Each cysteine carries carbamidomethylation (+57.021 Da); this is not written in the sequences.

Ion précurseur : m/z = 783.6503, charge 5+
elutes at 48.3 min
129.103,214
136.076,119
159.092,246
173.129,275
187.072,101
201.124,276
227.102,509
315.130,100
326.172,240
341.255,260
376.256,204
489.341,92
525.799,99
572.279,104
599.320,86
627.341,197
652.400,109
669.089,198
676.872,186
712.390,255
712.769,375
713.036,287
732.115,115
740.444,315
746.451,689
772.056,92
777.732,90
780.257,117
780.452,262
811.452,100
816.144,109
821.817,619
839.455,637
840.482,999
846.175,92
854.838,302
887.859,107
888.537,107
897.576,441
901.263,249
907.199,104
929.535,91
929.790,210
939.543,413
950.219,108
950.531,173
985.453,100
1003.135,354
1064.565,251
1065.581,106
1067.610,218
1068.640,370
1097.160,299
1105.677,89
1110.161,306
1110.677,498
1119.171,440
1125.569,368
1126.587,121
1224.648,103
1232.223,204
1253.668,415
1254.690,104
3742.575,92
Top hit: TVIPRKVVGKFSIRLVPNMTPEVVGEQVTSYLTKK
Confidence: 0.90
Elemental formula: C178H301N47O49S
Monoisotopic mass: 3913.2227 Da
Error: -1.9 ppm
Share of listed intensity explained: 66%
Bonds covered: 14 of 34
Measured neutral mass: 3913.215 Da
Fragment assignments:
129.103,214 y1-H2O
136.076,119 Imm-Y
159.092,246 n/a
173.129,275 a2
187.072,101 internal GE
201.124,276 b2
227.102,509 internal PE
315.130,100 internal GEQ
326.172,240 internal PEV
341.255,260 n/a
376.256,204 y3
489.341,92 y4
525.799,99 y9-NH3^2
572.279,104 n/a
599.320,86 n/a
627.341,197 y11^2
652.400,109 y5
669.089,198 b18^3
676.872,186 y12^2
712.390,255 n/a
712.769,375 b19^3
713.036,287 n/a
732.115,115 n/a
740.444,315 n/a
746.451,689 b20^3
772.056,92 n/a
777.732,90 n/a
780.257,117 parent-NH3^5
780.452,262 parent-NH3^5+i
811.452,100 n/a
816.144,109 n/a
821.817,619 b22^3
839.455,637 y15^2
840.482,999 y7
846.175,92 n/a
854.838,302 b23^3
887.859,107 b24^3
888.537,107 n/a
897.576,441 b16^2
901.263,249 n/a
907.199,104 n/a
929.535,91 n/a
929.790,210 n/a
939.543,413 y8
950.219,108 n/a
950.531,173 n/a
985.453,100 n/a
1003.135,354 b18^2
1064.565,251 n/a
1065.581,106 n/a
1067.610,218 y9
1068.640,370 b19^2
1097.160,299 n/a
1105.677,89 n/a
1110.161,306 b20-H2O^2
1110.677,498 n/a
1119.171,440 b20^2
1125.569,368 n/a
1126.587,121 n/a
1224.648,103 n/a
1232.223,204 b22^2
1253.668,415 y11
1254.690,104 n/a
3742.575,92 n/a

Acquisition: The biological material was derived from Homo sapiens. The enzyme used for digestion was trypsin. Fragment ions were generated by HCD.